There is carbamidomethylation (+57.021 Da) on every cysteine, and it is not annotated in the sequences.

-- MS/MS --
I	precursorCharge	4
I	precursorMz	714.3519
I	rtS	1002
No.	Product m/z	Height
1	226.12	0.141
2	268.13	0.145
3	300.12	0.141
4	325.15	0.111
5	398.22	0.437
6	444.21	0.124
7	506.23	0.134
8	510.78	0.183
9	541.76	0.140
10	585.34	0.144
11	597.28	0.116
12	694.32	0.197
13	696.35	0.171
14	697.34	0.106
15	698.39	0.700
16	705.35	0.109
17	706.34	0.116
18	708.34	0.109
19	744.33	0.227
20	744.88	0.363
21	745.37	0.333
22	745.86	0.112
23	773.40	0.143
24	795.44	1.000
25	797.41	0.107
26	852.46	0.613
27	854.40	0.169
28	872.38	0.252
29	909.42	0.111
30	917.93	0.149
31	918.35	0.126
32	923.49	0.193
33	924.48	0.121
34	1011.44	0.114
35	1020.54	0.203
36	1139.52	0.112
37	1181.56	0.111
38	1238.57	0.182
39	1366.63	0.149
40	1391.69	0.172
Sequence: no confident match
Precursor neutral mass: 2853.378 Da

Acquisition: The sample originates from Homo sapiens. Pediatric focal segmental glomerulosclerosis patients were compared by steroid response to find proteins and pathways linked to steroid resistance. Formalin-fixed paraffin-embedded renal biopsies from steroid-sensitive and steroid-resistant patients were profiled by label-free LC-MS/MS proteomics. The sample: material: kidney biopsy, formalin-fixed paraffin-embedded; clinical group: focal segmental glomerulosclerosis (children). Digest: trypsin. The instrument was Q Exactive HF, and the fragmentation method was HCD.